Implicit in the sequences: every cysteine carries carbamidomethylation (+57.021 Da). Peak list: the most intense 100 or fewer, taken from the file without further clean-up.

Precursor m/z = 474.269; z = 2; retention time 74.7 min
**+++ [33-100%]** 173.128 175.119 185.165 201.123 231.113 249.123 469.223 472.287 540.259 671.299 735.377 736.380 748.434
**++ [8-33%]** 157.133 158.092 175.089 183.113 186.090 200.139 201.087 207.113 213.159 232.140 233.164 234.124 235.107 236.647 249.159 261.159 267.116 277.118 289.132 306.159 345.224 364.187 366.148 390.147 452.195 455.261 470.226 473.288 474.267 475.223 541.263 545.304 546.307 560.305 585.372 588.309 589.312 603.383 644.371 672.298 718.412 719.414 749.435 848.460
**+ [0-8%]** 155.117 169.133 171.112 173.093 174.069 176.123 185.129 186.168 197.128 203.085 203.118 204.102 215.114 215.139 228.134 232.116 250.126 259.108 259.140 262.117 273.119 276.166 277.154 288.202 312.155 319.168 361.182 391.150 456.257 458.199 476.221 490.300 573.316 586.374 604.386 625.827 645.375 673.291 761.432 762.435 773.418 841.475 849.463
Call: VLFINADR
Confidence in the match: 99%
Chemical formula: C43H70N12O12
Monoisotopic mass: 946.5236 Da
Intensity explained: 23%
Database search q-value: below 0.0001
Source protein: site-specific DNA-methyltransferase (adenine-specific) (hsdM, Q5LPW6)
Position in protein: 408-415
Measured neutral mass: 946.523 Da
Interpreted peaks:
- y1, 175.119
- y6, 735.377
- a2, 185.165
- y6 M+1, 736.380
- y5, 588.309
- b2, 213.159
- y1-NH3, 158.092
- y5 M+1, 589.312
- y7, 848.460
- y1 M+1, 176.123
- y4-NH3, 458.199
- a2 M+1, 186.168
- y7 M+1, 849.463
- b7, 773.418
- y2-NH3, 273.119
- y3, 361.182
Likely interfering peptide: NFGQEAEVAEIGR [z=3] - y2 232.140, b2 262.117, y3 345.224, y4 474.267, y5 545.304, y6 644.371

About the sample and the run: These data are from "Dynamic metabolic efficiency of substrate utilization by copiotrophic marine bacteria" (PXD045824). Species listed for the study: Alteromonas macleodii and Ruegeria pomeroyi DSS-3. The sample: strain: DSS-3; material: cells; medium: glucose + acetate. Cleaved with trypsin. Note that the instrument was Orbitrap Fusion.